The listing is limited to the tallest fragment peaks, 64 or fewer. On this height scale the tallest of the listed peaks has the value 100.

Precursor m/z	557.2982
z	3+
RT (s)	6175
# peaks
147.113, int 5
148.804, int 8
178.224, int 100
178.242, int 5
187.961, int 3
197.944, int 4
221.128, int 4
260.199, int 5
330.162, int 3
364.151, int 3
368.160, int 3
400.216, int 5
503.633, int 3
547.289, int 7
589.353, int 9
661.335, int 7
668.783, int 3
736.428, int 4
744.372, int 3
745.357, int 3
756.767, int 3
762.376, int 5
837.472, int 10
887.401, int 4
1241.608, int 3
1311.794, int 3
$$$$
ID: KGVDFNTATFTDILK
ID confidence: very high, 99%
Formula: C76H120N18O24 | Theoretical neutral mass: 1668.8723 Da | Precursor mass error: +0.3 ppm | Precursor neutral mass: 1668.873 Da | Peptide ends: one end was not made by the enzyme
What each peak is: 147.113 is y1, 260.199 is y2, 364.151 is int(FTD), 400.216 is b4, 547.289 is b5, 589.353 is y5, 661.335 is b6, 736.428 is y6, 744.372 is b7-18, 745.357 is b7-17, 762.376 is b7, 837.472 is y7

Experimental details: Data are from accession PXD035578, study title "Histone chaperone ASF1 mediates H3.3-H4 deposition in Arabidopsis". This sample is of Arabidopsis thaliana origin. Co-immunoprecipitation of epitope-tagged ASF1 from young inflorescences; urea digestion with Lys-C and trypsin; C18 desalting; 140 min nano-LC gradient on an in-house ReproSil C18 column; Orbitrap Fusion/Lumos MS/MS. Experimental condition: strain: Col-0; method: IP-MS, 140 min gradient, Orbitrap. Proteolytic enzyme: trypsin. These are HCD spectra.